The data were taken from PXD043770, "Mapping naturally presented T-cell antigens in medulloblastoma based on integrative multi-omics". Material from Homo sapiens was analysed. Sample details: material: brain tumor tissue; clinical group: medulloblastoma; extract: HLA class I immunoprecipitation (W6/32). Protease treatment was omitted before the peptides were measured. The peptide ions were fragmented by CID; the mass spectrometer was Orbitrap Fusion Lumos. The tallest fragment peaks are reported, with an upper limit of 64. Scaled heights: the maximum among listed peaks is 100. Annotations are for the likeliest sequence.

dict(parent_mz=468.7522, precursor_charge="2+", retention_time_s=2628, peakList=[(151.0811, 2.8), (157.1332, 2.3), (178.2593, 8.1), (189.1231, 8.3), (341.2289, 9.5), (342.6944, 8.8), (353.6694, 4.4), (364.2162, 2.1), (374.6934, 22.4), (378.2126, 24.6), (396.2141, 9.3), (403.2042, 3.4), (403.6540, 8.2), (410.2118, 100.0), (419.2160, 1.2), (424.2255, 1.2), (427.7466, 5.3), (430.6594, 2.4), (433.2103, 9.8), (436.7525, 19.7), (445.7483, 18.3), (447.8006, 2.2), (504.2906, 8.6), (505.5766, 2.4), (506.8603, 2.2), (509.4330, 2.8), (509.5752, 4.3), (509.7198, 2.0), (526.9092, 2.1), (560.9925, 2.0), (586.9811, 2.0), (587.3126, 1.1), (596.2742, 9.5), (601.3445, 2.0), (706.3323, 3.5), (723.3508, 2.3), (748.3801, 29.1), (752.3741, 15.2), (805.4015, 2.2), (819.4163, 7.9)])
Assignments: y2 +AV (189.12) | y4 +PM(+15.99) (433.21) | y5 +Y (596.27) | y6 +R (752.37) | b3 +ALR (341.23) | b4 +Y (504.29) | b5 +P (601.34) | b6 +M(+15.99) (748.38) | b6²⁺ (374.69) | b7 +A (819.42) | b7²⁺ (410.21) | a2 (157.13) | p-CH4SO²⁺ (436.75)
Potential peptides:
1) ALRYPM(+15.99)AV	99%
Modifications: oxidation on M6
Chemical formula: C42H69N11O11S
Calculated mass: 935.4899 Da
Explained intensity: 65%
Bond coverage: 6 of 7
Protein: Large ribosomal subunit protein eL36 (RPL36, Q9Y3U8)
Protein's organism: Homo sapiens